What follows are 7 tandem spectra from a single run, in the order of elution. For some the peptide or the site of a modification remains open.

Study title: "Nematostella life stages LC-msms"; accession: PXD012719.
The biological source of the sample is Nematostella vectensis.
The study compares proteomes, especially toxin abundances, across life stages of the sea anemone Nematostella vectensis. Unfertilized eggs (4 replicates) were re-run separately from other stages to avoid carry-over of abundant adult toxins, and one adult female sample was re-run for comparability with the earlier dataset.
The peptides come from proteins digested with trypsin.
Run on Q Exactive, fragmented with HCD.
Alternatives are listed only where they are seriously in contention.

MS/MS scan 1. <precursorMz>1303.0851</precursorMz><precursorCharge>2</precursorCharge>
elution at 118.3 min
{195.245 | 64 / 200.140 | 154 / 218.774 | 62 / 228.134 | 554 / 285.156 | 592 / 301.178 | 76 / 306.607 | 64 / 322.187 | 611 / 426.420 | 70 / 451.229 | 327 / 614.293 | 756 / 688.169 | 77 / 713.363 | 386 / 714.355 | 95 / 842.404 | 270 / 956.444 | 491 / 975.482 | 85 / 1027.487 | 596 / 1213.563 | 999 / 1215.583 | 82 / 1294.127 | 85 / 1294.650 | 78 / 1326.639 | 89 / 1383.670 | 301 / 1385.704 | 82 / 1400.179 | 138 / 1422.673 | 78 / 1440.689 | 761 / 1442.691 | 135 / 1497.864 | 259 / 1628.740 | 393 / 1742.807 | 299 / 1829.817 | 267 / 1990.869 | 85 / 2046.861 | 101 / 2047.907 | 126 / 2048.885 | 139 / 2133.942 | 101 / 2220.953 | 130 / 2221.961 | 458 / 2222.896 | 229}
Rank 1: NLGVSSGC[+57.0215]SNGMGGIWANEVYEFR isolated at M+1
Conf.: 0.99
Next best: none close
Modifications: carbamidomethylation on C8
Molecular formula: C111H166N32O37S2
Order not fixed by the main ion series: N1-L2, G7-C8, G11-M12, F23-R24
Fragment assignments: 322.187 (y(2)); 451.229 (y(3)); 614.293 (y(4)); 713.363 (y(5)); 842.404 (y(6)); 956.444 (y(7)); 1027.487 (y(8)); 1213.563 (y(9)); 1326.639 (y(10)); 1383.670 (y(11)); 1440.689 (y(12)); 1628.740 (y(14)); 1742.807 (y(15)); 1829.817 (y(16)); 2046.861 (y(18)); 2220.953 (y(20)); 228.134 (b(2)); 285.156 (b(3)); 1990.869 (b(20)); 1422.673 (y(12)-H2O); 200.140 (a(2)); 2221.961 (y(20) 13C)

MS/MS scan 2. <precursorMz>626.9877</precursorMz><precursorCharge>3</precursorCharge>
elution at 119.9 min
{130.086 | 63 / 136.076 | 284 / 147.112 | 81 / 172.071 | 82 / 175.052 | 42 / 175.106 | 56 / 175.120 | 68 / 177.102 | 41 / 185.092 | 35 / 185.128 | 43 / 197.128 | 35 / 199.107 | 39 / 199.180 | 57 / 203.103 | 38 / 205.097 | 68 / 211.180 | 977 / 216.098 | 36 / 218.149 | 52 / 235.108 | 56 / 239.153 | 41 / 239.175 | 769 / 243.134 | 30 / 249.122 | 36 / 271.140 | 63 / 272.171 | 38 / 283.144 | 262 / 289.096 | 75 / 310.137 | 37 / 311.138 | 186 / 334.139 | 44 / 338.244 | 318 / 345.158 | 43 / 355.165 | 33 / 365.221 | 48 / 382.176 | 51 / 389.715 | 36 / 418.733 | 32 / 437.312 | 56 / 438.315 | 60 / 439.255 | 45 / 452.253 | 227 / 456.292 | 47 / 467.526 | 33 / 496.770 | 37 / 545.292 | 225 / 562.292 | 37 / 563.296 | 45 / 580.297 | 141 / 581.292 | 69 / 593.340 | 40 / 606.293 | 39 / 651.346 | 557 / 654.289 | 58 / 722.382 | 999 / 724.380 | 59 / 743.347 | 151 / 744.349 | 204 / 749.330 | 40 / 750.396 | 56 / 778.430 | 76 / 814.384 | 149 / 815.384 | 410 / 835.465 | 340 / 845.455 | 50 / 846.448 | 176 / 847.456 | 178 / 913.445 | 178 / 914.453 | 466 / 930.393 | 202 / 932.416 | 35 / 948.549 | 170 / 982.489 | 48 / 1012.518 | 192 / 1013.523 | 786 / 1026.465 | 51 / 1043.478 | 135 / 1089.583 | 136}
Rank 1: YFASQGFELIAAQSFAK isolated at M+1
Conf.: 0.99
Next best: none close
Modifications: none
Molecular formula: C89H128N20O25
Order not fixed by the main ion series: Y1-F2, S4-G6, F7-E8, A12-Q13
Fragment assignments: 147.112 (y(1)); 218.149 (y(2)); 365.221 (y(3)); 452.253 (y(4)); 651.346 (y(6)); 722.382 (y(7)); 835.465 (y(8)); 948.549 (y(9)); 311.138 (b(2)); 382.176 (b(3)); 654.289 (b(6)); 930.393 (b(8)); 1043.478 (b(9)); 130.086 (y(1)-NH3); 562.292 (y(5)-H2O); 1026.465 (b(9)-NH3); 283.144 (a(2)); 271.140 (internal-AAQ); 334.139 (internal-GFE); 136.076 (imm Y); 563.296 (y(5)-H2O 13C)

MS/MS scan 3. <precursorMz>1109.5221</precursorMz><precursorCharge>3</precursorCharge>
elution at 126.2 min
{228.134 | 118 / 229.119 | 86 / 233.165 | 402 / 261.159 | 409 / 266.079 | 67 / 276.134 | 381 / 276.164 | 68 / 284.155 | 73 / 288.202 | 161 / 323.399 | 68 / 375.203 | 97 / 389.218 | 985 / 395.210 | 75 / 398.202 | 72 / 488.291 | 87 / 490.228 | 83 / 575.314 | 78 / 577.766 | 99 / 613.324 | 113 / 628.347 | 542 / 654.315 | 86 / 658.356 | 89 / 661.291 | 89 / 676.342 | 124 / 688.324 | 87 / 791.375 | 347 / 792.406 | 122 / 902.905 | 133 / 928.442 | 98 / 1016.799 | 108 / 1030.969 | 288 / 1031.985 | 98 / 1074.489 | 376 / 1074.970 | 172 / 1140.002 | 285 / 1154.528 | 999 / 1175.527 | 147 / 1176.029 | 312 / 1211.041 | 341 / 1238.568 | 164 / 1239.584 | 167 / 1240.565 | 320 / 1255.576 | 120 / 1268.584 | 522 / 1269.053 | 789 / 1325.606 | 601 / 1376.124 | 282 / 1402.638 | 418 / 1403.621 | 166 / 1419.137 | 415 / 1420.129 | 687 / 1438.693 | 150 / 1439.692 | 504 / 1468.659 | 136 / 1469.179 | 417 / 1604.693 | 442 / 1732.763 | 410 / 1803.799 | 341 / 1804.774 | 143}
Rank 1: LFQVSTLDAAMSGSLAGASDFTPEHDMQEIR isolated at M+2
Conf.: 0.99
Next best: none close
Modifications: none
Molecular formula: C142H222N38O50S2
Order not fixed by the main ion series: L1-F2, T6-D8, G13-L15, G17-A18, S19-D20, P23-E24, M27-E29, I30-R31
Fragment assignments: 288.202 (y(2)); 676.342 (y(5)); 791.375 (y(6)); 928.442 (y(7)); 1154.528 (y(9)); 577.766 (y(9)++); 1255.576 (y(10)); 1402.638 (y(11)); 1604.693 (y(13)); 1732.763 (y(15)); 1803.799 (y(16)); 1030.969 (y(19)++); 1074.489 (y(20)++); 1140.002 (y(21)++); 1175.527 (y(22)++); 1211.041 (y(23)++); 1419.137 (y(27)++); 1468.659 (y(28)++); 261.159 (b(2)); 389.218 (b(3)); 488.291 (b(4)); 575.314 (b(5)); 1238.568 (y(10)-NH3); 658.356 (b(6)-H2O); 233.165 (a(2)); 228.134 (internal-QV); 229.119 (internal-LD); 276.134 (internal-FQ); 375.203 (internal-FQV); 1176.029 (y(22)++ 13C)

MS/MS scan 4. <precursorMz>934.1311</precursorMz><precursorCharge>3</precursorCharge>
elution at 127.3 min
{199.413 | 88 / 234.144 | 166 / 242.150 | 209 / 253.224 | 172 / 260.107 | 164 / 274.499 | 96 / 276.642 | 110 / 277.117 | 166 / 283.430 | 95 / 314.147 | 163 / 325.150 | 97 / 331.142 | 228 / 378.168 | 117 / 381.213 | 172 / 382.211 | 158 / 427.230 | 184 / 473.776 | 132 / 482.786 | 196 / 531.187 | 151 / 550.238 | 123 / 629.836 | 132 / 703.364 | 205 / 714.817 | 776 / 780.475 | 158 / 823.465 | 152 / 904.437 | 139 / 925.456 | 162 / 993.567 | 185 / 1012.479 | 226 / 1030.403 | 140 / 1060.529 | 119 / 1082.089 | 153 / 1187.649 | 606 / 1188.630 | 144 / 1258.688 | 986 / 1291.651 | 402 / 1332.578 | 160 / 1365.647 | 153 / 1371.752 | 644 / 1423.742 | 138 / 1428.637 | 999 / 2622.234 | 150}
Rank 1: SIRPQVVTTFELPGC[+57.0215]TDMWTVFSK isolated at M+1
Conf.: 0.60
Next best: none close
Fragment assignments: 234.144 (y(2)); 381.213 (y(3)); 1428.637 (y(12)); 714.817 (y(12)++); 780.475 (b(7)); 1258.688 (b(11)); 629.836 (b(11)++); 1371.752 (b(12)); 482.786 (b(9)-H2O++); 277.117 (internal-FE); 378.168 (internal-TFE); 531.187 (internal-PGC[+57.0215]TD)

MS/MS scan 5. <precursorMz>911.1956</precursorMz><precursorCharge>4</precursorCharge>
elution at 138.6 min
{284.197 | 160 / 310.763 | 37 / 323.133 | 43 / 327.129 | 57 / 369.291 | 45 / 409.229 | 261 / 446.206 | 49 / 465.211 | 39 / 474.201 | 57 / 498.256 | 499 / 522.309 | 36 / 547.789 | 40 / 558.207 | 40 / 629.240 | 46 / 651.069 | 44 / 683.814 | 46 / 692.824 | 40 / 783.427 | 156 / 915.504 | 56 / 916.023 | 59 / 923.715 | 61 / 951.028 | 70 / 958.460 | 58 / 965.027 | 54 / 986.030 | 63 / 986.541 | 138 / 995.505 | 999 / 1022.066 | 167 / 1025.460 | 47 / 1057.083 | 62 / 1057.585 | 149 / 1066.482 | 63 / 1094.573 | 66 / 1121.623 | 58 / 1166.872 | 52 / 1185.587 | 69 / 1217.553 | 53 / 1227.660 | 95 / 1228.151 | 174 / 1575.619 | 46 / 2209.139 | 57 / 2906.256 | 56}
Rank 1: LGIIYNDQLADSMNHWVNEYGLVPDNFLPHR isolated at M+1
Conf.: 0.50
Next best: none close
Fragment assignments: 409.229 (y(3)); 522.309 (y(4)); 783.427 (y(6)); 995.505 (y(8)); 498.256 (y(8)++); 1094.573 (y(9)); 547.789 (y(9)++); 284.197 (b(3)); 1217.553 (b(21)++); 327.129 (internal-PDN); 474.201 (internal-PDNF)

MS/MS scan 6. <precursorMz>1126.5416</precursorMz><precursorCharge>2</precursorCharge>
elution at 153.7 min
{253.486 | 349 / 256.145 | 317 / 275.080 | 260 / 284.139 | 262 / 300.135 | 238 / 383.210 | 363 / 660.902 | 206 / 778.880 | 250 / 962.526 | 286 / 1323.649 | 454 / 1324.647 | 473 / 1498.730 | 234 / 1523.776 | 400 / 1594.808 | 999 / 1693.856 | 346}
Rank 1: NC[+57.0215]PWVASLWQNYMLALER isolated at M+1
Conf.: 0.90
Next best: none close
Modifications: carbamidomethylation on C2
Molecular formula: C102H151N27O27S2
Order not fixed by the main ion series: N1-C2, P3-W4, S7-L8, W9-R18
Fragment assignments: 1323.649 (y(10)); 1523.776 (y(12)); 1594.808 (y(13)); 1693.856 (y(14)); 275.080 (b(2)); 256.145 (internal-PW-CO); 284.139 (internal-PW); 383.210 (internal-PWV); 1324.647 (y(10) 13C)

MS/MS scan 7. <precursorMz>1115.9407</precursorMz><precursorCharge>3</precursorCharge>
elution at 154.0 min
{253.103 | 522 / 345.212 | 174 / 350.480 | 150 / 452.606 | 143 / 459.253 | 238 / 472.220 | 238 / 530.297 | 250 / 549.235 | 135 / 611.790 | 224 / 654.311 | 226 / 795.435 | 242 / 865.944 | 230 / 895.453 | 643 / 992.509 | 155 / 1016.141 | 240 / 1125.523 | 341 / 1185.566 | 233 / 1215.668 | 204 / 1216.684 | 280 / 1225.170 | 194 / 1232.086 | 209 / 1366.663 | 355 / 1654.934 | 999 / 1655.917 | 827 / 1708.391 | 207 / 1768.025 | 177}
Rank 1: LQPPSGSDLPPYNPILPASAITQVMLIANPTK isolated at M+2
Conf.: 0.90
Next best: none close
Modifications: none
Molecular formula: C152H247N37O45S
Order not fixed by the main ion series: L1-L9, P11-N13, P14-I15, P17-I21, T22-I27, P30-K32
Fragment assignments: 345.212 (y(3)); 459.253 (y(4)); 530.297 (y(5)); 1215.668 (y(11)); 1654.934 (y(16)); 1768.025 (y(17)); 1225.170 (y(23)++); 895.453 (b(9)); 992.509 (b(10)); 1366.663 (b(13)); 1216.684 (y(23)-NH3++); 472.220 (internal-PPYN)